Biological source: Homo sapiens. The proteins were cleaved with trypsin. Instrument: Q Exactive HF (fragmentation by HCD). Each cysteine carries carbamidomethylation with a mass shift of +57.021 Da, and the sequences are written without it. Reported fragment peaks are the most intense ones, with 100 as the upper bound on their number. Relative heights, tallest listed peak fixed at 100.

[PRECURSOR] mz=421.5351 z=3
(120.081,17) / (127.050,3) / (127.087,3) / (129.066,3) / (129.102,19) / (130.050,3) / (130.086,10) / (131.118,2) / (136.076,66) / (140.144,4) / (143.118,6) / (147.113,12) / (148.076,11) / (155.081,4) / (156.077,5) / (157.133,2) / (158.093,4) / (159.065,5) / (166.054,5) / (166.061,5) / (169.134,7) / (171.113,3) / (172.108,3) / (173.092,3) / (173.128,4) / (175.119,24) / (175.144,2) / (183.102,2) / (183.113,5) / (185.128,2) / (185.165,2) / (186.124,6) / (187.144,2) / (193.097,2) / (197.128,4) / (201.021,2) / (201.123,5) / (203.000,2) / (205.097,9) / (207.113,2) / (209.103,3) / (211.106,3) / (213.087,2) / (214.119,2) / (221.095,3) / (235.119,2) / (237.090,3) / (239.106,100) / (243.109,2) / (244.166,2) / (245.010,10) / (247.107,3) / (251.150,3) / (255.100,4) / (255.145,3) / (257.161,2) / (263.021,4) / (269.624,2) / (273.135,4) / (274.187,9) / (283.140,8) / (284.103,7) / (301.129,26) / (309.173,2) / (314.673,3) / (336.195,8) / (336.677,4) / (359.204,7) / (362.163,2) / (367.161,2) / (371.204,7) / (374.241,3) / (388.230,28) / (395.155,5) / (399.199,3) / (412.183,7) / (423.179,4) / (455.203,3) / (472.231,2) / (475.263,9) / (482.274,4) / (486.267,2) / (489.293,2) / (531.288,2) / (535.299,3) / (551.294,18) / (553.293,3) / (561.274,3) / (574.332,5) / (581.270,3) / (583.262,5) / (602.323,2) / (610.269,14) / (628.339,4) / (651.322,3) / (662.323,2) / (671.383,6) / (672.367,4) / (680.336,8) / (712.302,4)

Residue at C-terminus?
It is arginine (R).

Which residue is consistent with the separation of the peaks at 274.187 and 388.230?
A gap of 114.043 fits asparagine (N), residue mass 114.043.

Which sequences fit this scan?
YHPGQEYNVR
Reliability: secure

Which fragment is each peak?
m/z 136.076: immonium Y
m/z 388.230: y3
m/z 301.129: b2
m/z 175.119: y1
m/z 551.294: y4
m/z 274.187: y2
m/z 680.336: y5
m/z 283.140: int PGQ
m/z 412.183: int PGQE
m/z 371.204: y3-17
m/z 583.262: b5
m/z 712.302: b6
m/z 273.135: a2
m/z 158.093: y1-17
m/z 455.203: b4
m/z 257.161: y2-17
m/z 662.323: y5-18

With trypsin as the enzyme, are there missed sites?
Zero missed sites.

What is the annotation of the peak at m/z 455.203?
At m/z 455.203 the ion is b4, which denotes the first 4 residues (YHPG), charge 1+.

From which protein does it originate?
Casein kinase II subunit alpha (CSNK2A1, P68400), residues 182 to 191 (not unique: other genes encoding it, 1).

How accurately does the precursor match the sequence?
Compared with the calculated m/z (421.5353), the error amounts to -0.4 ppm.